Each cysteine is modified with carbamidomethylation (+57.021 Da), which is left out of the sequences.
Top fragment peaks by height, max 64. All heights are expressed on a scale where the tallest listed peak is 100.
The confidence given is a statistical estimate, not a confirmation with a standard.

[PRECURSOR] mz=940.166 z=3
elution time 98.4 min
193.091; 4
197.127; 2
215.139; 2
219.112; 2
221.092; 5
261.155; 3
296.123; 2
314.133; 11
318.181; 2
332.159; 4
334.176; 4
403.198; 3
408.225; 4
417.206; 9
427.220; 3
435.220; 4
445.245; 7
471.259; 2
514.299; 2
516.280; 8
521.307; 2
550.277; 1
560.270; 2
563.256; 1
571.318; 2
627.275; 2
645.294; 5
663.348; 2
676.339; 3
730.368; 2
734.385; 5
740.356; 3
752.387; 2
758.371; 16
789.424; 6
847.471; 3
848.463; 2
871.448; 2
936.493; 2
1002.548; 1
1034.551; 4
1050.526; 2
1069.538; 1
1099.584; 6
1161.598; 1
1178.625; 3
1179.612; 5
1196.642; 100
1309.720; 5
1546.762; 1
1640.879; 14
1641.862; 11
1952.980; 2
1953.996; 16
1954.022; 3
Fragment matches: 261.155 = y2, 408.225 = y3, 521.307 = y4, 1002.548 = y9, 1099.584 = y10, 1196.642 = y11, 1309.720 = y12, 1640.879 = y15, 1953.996 = y18, 221.092 = b2, 334.176 = b3, 435.220 = b4, 752.387 = b7, 1178.625 = b11, 1179.612 = y11-NH3, 417.206 = b4-H2O, 516.280 = b5-H2O, 663.348 = b6-H2O, 734.385 = b7-H2O, 847.471 = b8-H2O, 197.127 = int LT-H2O, 215.139 = int LT, 219.112 = int FA, 296.123 = int PTD-H2O, 314.133 = int PTD, 318.181 = int VFA, 332.159 = int PSF, 427.220 = int LPTD, 445.245 = int PSFL, 563.256 = int PPSGSH
Top hit: GYLTVFALPTDPSFLPPSGSHLIFNK (prob. 0.99)
Calculated monoisotopic mass: 2817.4742 Da

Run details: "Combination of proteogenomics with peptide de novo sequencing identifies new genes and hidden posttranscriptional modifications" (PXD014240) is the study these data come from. The sample comes from Sordaria macrospora. Recorded for this sample: strain: R19027 (wild type); genotype: wild type; genome: PRJNA391581; material: mycelium; time: 7 days; medium: BMM liquid medium; method: trypsin digestion, pH 8. Protein cleavage by trypsin.